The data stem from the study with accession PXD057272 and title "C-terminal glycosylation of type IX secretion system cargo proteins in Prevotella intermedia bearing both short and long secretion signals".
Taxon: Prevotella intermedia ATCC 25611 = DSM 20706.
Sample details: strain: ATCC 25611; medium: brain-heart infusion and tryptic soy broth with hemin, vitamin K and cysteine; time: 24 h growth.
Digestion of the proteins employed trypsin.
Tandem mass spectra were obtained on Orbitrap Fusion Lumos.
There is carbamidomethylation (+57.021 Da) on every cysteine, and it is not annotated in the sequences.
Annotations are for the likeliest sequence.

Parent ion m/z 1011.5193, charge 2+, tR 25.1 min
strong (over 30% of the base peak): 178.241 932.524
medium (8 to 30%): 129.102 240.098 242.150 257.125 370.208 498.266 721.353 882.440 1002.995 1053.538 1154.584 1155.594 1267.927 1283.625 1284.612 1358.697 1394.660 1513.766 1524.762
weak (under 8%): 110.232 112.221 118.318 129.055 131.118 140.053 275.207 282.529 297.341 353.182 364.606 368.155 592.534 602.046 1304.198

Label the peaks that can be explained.
y2 +KK: 275.21
y6: 721.35
y9 +GFK: 1053.54
y10 +T: 1154.58
y11 +E: 1283.63
y13 +LQ: 1524.76
b2 +LQ: 242.15
b3 +Q: 370.21
b4 +Q: 498.27
b12: 1358.70
y1-H2O: 129.10
y12-NH3: 1394.66
y15-NH3 2+: 882.44
b3-NH3: 353.18
p-NH3 2+: 1003.00
y10 isotope: 1155.59

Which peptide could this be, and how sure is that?
LQQQLQETGFKGEEMKK, 0.99